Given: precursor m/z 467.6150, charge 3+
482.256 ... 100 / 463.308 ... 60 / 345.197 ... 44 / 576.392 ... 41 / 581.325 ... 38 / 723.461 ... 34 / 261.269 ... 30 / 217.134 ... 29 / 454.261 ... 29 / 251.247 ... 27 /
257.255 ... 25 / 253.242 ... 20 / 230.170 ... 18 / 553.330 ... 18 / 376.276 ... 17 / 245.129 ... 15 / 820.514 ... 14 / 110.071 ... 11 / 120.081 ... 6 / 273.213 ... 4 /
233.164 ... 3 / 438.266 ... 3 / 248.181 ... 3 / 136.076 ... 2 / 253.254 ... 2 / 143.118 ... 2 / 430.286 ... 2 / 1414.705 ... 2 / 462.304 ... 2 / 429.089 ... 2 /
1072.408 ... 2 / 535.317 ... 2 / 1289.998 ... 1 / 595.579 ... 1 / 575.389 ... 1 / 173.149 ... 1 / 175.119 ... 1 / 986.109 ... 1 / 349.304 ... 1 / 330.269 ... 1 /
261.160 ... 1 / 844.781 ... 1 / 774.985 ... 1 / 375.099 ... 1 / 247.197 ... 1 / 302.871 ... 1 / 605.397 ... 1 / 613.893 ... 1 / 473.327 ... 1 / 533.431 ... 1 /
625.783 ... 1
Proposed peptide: [+229.1629]-DHVPFISK[+229.1629]
How sure: 99%
PTMs: a TMT 6/10/11-plex tag on the N-terminus and a TMT 6/10/11-plex tag on K8
Monoisotopic mass: 1399.8229 Da
Precursor mass error: +0.2 ppm
Intensity explained: 76%
Bonds covered: 7 of 7
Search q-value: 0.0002
Assignments:
- imm(H), 110.071
- imm(F), 120.081
- int. PF-CO, 217.134
- whole tag, 230.170
- int. FI-CO, 233.164
- int. PF, 245.129
- int. FI, 261.160
- b1, 345.197
- y1, 376.276
- a2, 454.261
- y2, 463.308
- b2, 482.256
- a3, 553.330
- y3, 576.392
- b3, 581.325
- y4, 723.461
- y5, 820.514

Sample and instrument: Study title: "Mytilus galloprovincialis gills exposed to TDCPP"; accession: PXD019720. Species: Mytilus galloprovincialis. The sample: run type: fraction series; material: gills; mixed conditions: control, solvent control (acetone) and TDCPP 10 µg/L at 7 and 28 days; extract: high pH reversed-phase peptide fraction; fraction: fraction 6. The digest was prepared with trypsin. Mass spectrometer used: LTQ Orbitrap Elite.